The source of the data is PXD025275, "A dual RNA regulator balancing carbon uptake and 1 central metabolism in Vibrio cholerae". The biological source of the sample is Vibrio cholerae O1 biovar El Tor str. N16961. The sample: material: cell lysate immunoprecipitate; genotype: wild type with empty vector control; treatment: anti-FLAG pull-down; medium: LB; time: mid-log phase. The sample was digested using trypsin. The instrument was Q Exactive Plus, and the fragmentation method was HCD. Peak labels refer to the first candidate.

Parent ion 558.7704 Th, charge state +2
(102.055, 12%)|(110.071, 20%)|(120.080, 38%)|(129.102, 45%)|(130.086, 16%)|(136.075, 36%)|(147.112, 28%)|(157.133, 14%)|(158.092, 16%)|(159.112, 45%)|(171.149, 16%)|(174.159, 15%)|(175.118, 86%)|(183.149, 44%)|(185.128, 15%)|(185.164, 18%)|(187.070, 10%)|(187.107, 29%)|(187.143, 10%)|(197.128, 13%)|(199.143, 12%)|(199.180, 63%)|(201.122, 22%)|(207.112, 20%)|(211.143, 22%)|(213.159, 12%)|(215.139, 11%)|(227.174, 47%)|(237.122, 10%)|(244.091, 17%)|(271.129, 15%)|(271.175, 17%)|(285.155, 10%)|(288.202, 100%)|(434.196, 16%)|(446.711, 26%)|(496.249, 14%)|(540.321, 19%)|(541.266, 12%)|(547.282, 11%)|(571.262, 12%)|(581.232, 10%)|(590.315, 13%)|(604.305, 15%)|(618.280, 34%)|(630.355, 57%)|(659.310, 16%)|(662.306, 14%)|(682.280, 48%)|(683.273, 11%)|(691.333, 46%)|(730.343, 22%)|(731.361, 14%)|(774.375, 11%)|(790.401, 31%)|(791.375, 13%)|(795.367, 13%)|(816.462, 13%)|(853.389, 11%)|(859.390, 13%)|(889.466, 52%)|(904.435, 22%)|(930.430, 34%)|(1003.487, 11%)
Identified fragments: 175.118 (y(1) +R), 496.249 (y(4) +YAS), 659.310 (y(5) +Y), 730.343 (y(6) +A), 859.390 (y(7) +E), 930.430 (y(8) +A), 187.107 (b(2) +SV), 158.092 (y(1)-NH3), 159.112 (a(2)), 102.055 (imm E), 136.075 (imm Y)
Peptide call: SVAEAYYASR (0.99)
Formula: C49H73N13O17; Error: +1.4 ppm; Explained intensity: 21%; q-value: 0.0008; Protein: Glycine--tRNA ligase alpha subunit (glyQ, Q9KVW7); Residues: 282-291; Organism: Vibrio cholerae; Residues whose order the peaks leave open: S1-V2, Y7-S9